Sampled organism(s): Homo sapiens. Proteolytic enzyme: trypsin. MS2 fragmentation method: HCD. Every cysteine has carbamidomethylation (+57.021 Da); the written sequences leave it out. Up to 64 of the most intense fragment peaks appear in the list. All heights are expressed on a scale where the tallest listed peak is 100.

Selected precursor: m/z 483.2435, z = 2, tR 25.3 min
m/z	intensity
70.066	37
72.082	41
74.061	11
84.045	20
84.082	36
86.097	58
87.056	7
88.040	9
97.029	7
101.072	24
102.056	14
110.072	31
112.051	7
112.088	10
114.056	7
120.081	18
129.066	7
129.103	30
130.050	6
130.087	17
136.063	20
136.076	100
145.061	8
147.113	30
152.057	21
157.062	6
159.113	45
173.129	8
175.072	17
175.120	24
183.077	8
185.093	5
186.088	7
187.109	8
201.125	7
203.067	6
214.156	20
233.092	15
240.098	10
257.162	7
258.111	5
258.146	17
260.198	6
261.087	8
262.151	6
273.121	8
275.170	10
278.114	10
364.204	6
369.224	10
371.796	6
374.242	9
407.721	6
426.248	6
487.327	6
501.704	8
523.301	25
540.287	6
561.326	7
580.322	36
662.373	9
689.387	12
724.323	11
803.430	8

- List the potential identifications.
  (+42.01)-ASGQGPGPPR
Match confidence: 95%

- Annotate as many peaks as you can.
  175.120 = y1, 369.224 = y3, 426.248 = y4, 523.301 = y5, 262.151 = y5 2+, 580.322 = y6, 114.056 = b1, 258.111 = b3, 183.077 = b2-H2O, 240.098 = b3-H2O, 70.066 = Imm-P, 84.045 = Imm-Q-NH3, 101.072 = Imm-Q, 112.088 = Imm-R-NH3

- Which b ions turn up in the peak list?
  b1 and b3.

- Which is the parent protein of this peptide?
  Bcl-2 homologous antagonist/killer (BAK1, Q16611), residues 2 to 11.